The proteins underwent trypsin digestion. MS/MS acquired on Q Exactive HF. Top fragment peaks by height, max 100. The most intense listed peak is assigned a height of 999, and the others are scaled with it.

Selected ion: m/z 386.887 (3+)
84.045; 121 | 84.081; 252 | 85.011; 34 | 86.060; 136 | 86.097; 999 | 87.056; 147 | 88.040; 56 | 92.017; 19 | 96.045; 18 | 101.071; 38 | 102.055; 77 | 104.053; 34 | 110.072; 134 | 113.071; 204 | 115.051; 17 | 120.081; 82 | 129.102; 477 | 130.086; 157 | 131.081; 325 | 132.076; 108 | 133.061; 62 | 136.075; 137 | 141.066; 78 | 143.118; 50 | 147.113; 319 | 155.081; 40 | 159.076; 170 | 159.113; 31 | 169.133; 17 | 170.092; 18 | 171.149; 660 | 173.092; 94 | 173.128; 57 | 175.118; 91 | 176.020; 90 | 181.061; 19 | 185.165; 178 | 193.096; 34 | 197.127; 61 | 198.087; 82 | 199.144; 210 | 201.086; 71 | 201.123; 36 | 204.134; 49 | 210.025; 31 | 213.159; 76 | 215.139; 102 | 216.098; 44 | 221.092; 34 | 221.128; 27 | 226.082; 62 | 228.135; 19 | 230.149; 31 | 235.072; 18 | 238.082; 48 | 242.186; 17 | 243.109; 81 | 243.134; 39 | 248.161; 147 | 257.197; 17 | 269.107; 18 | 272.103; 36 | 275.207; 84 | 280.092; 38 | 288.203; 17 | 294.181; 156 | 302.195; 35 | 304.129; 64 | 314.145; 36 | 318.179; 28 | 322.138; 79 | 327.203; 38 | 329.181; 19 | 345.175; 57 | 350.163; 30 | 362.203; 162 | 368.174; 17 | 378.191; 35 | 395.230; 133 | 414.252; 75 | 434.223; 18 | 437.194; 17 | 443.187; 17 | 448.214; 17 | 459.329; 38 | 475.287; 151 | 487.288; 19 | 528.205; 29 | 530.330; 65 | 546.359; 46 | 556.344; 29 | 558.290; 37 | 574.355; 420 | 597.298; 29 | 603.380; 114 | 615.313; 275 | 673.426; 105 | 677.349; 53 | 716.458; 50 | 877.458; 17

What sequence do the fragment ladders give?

Neutral mass 1157.639 Da (precursor m/z 386.887, 3+).

The y series is read from the C-terminus and starts from water plus a proton (19.018):
y1 147.113: +128.095 = K
y2 275.207: +128.094 = K
y4 459.329: +184.122 = a gap consistent with A + L/I
y5 546.359: +87.030 = S
y6 603.380: +57.021 = G
y7 716.458: +113.078 = L/I
Beyond the last y ion, up to the whole peptide (MH+): 442.19 = an unread stretch

b series (read from the N-terminus; start 1.007, a proton):
b2 243.109: +242.102 = a gap consistent with N + Q
b3 314.145: +71.036 = A
b4 443.187: +129.042 = E

Result: [242.102 Da]AELGS[184.122 Da]KK, incomplete where a mass is shown. L is written for L/I.

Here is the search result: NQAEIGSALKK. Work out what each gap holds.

- NQ: calculated 242.102, observed 242.102
- AL: calculated 184.121, observed 184.122
Whole peptide: calculated 1157.640 Da, measured 1157.639.

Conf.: firm
Fragment annotation: 147.113 -> y1, 275.207 -> y2, 459.329 -> y4, 546.359 -> y5, 603.380 -> y6, 302.195 -> y6^2, 716.458 -> y7, 243.109 -> b2, 314.145 -> b3, 443.187 -> b4, 129.102 -> y1-H2O, 130.086 -> y1-NH3, 257.197 -> y2-H2O, 414.252 -> y8-H2O^2, 226.082 -> b2-NH3, 87.056 -> a1, 198.087 -> internal GSA-H2O, 216.098 -> internal GSA, 329.181 -> internal IGSA, 84.045 -> imm E-H2O, 84.081 -> imm K-NH3, 86.097 -> imm L/I, 101.071 -> imm Q, 102.055 -> imm E